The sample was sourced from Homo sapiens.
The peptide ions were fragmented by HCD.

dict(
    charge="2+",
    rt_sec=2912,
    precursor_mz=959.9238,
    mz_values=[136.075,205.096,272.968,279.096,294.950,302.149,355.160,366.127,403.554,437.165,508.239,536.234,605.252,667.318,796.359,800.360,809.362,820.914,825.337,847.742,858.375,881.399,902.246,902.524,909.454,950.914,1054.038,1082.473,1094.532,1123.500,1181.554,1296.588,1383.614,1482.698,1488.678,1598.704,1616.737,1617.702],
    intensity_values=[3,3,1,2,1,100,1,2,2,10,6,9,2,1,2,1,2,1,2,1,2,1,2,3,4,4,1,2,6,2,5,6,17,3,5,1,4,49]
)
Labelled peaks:
y(1) +W 205.096
y(2) +P 302.149
y(5) +HVQ(+0.98) 667.318
y(6) +E 796.359
y(7) +L 909.454
y(9) +GQ 1094.532
y(10) +S 1181.554
y(11) +D 1296.588
y(12) +S 1383.614
y(13) +V 1482.698
b(4) 437.165
b(5) +V 536.234
b(8) +SDS 825.337
b(11) +GQL 1123.500
b(14) +EHV 1488.678
b(15) +Q(+0.98) 1617.702
b(15)++ 809.362
b(6)-H2O 605.252
b(15)-H2O++ 800.360
a(5) 508.239
prec-H2O++ 950.914
internal YD 279.096
internal SYD 366.127
Imm-Y 136.075
Leading candidate: ASYDVSDSGQLEHVQ(+0.98)PW
Posterior probability: 99%
Precursor mass error: -2.6 ppm
Protein: ATP-dependent 6-phosphofructokinase, platelet type (PFKP, Q01813)
Location: 766-782
Measured neutral mass: 1917.833 Da
Stretches of unproven order: A1-D4, G9-Q10, H13-V14